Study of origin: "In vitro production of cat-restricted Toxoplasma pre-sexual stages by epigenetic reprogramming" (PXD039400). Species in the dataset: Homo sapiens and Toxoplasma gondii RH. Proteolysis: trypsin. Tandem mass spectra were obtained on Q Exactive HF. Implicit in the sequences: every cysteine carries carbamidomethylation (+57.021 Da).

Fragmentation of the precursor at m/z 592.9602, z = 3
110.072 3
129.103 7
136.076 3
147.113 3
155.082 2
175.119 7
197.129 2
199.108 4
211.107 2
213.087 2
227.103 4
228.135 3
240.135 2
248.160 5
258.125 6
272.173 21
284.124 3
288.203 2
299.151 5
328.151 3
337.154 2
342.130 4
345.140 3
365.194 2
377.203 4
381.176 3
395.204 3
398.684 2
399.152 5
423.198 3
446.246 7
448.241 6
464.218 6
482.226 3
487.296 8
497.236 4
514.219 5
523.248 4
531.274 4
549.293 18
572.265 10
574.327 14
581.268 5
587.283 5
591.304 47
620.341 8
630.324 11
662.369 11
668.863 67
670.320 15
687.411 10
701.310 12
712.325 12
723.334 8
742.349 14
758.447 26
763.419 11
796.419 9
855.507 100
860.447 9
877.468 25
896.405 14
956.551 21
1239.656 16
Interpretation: VQAESGEAQNTLTAETK (very high)
Chemical formula: C72H121N21O31 | Calculated mass: 1775.8537 Da | Mass error: +2.8 ppm | Species: Toxoplasma gondii
Fragment assignments: 147.11 [y1], 248.16 [y2], 377.20 [y3], 448.24 [y4], 549.29 [y5], 662.37 [y6], 763.42 [y7], 877.47 [y8], 228.14 [b2], 572.27 [b6], 701.31 [b7], 129.10 [y1-H2O], 531.27 [y5-H2O], 211.11 [b2-NH3], 497.24 [b5-H2O], 587.28 [prec-NH3+++]